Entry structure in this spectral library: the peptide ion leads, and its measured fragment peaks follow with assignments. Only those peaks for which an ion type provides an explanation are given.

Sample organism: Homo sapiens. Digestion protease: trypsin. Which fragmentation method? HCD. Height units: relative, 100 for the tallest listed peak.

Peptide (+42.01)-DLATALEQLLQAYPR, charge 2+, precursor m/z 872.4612
```text
175.118	35 [y1]
243.131	50 [a2]
271.128	44 [b2]
272.169	59 [y2]
342.167	50 [b3]
425.197	45 [b4-H2O]
435.234	58 [y3]
496.237	57 [b5-H2O]
506.269	24 [y4]
514.249	34 [b5]
747.404	43 [y6]
863.941	18 [parent-NH3(2+)]
988.557	61 [y8]
1117.591	100 [y9]
1230.679	93 [y10]
1301.714	66 [y11]
1309.699	28 [b12]
1402.756	44 [y12]
1473.807	23 [y13]
```
Confidence in the match: 90%

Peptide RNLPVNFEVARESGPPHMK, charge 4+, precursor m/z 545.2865
```text
102.055	11 [Imm-E]
110.072	30 [Imm-H]
120.081	73 [Imm-F]
129.102	35 [y1-H2O]
130.086	15 [y1-NH3]
147.113	22 [y1]
201.124	13 [internal EV-CO]
229.118	10 [internal EV]
241.148	27 [b4(2+)]
271.151	12 [b2]
278.154	9 [y2]
356.241	15 [a3]
384.235	100 [b3]
512.264	6 [y4]
552.362	16 [a5]
555.277	15 [y10(2+)]
580.356	34 [b5]
587.284	6 [internal PVNFE]
604.814	44 [y11(2+)]
660.331	10 [y12-H2O(2+)]
669.336	36 [y12(2+)]
694.400	33 [b6]
742.869	29 [y13(2+)]
791.380	14 [y14-NH3(2+)]
799.890	32 [y14(2+)]
```
Confidence in the match: 99%

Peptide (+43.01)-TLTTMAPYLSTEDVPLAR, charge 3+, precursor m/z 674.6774
```text
185.092	14 [internal TT-H2O]
187.144	18 [internal LT-CO]
203.102	9 [internal TT]
215.139	11 [internal LT]
228.650	8 [y4(2+)]
233.128	23 [internal PY-CO]
240.134	53 [b2-H2O]
258.144	14 [b2]
261.123	34 [internal PY]
332.160	11 [internal APY]
341.182	20 [b3-H2O]
359.192	13 [b3]
374.207	20 [internal PYL]
439.267	9 [y4-NH3]
442.229	47 [b4-H2O]
445.245	8 [internal APYL]
456.292	100 [y4]
555.360	58 [y5]
573.269	24 [b5-H2O]
662.310	10 [b6]
670.388	60 [y6]
680.857	20 [y12(2+)]
716.375	10 [y13(2+)]
799.428	43 [y7]
900.476	39 [y8]
987.508	82 [y9]
1100.592	24 [y10]
1263.653	10 [y11]
1360.709	28 [y12]
```
Confidence in the match: 99%